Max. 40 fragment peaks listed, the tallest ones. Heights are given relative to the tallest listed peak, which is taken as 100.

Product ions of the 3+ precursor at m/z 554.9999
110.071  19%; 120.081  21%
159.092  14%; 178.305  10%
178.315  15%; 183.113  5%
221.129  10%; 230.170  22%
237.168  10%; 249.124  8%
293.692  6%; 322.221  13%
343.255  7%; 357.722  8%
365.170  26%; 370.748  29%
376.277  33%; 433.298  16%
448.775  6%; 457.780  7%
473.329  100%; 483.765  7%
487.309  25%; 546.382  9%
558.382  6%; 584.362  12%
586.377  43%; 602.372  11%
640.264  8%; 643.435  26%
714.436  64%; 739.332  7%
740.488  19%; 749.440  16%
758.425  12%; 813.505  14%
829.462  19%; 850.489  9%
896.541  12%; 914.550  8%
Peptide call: [TMT6plex]-ISGVQVTFEPK[TMT6plex] [0.99]
PTMs: a TMT 6/10/11-plex tag on the N-terminus and a TMT 6/10/11-plex tag on K11 | Elemental formula: C71[13C]8H129N15[15N]2O21 | Calculated monoisotopic mass: 1661.9758 Da | Precursor mass error: +1.2 ppm | Intensity explained: 61% | Bonds covered: 9 of 10 | Neutral mass: 1661.978 Da | Stretches of unproven order: S2-G3
Labelled peaks: 120.081 imm F; 221.129 internal TF-28; 230.170 tag ion; 237.168 y_2(2+); 249.124 internal TF; 343.255 b_1; 376.277 y_1; 473.329 y_2; 487.309 b_3; 558.382 a_4; 584.362 y_3-18; 586.377 b_4; 602.372 y_3; 714.436 b_5; 749.440 y_4; 813.505 b_6; 850.489 y_5; 896.541 b_7-18; 914.550 b_7

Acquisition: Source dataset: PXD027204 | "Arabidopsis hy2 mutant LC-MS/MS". The origin of the sample is Arabidopsis thaliana. Sample conditions: strain: Col-4; material: seedlings; genotype: wild type; medium: half-strength Murashige and Skoog, 1% sucrose, agar; fraction: 5. The proteins had been digested by trypsin. Spectra were acquired by HCD fragmentation; the instrument was Orbitrap Fusion Lumos.